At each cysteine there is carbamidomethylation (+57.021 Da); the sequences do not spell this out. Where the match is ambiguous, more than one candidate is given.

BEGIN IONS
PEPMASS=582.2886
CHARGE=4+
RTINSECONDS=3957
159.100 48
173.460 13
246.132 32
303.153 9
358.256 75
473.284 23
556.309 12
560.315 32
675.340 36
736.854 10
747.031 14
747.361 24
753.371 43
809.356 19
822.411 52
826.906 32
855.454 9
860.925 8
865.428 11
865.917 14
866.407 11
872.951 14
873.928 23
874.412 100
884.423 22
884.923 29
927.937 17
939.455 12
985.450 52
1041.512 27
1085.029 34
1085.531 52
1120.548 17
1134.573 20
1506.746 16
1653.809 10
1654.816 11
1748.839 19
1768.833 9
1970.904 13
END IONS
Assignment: ALRDSDFQACPPPTPTRPGSR, very high, 99%
Explained intensity: 72%
Bond coverage: 11 of 20
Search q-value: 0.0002
Source protein: Reticulon-4 receptor-like 2 (Rtn4rl2, Q7M6Z0)
Position in protein: 301-321
Taxon: Mus musculus
Measured neutral mass: 2325.125 Da
Assignments: 358.26 -> c3; 1085.53 -> c20(2+) 13C; 822.41 -> c7; 985.45 -> z18(2+); 159.10 -> z1; 753.37 -> z14(2+); 675.34 -> c6; 1085.03 -> c20(2+); 826.91 -> z15(2+); 246.13 -> z2; 560.32 -> c5; 884.92 -> z16(2+) 13C; 1041.51 -> c19(2+); 747.36 -> z20(3+) 13C; 473.28 -> c4; 884.42 -> z16(2+); 927.94 -> z17(2+); 1506.75 -> z14+1; 747.03 -> z20(3+); 1970.90 -> z18+1; 556.31 -> z5; 1654.82 -> z15+1 13C; 736.85 -> c13(2+); 1653.81 -> z15+1; 1768.83 -> z16+1; 303.15 -> z3; 855.45 -> z8

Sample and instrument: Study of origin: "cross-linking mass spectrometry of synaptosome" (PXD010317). This one is from Mus musculus. Recorded for this sample: run type: fraction series; strain: C57BL/6; material: hippocampus; extract: synaptosome fraction; treatment: DSSO cross-linking; fraction: SCX fraction 18. The digestion used trypsin. Instrument: LTQ Orbitrap Elite; fragmentation: ETD.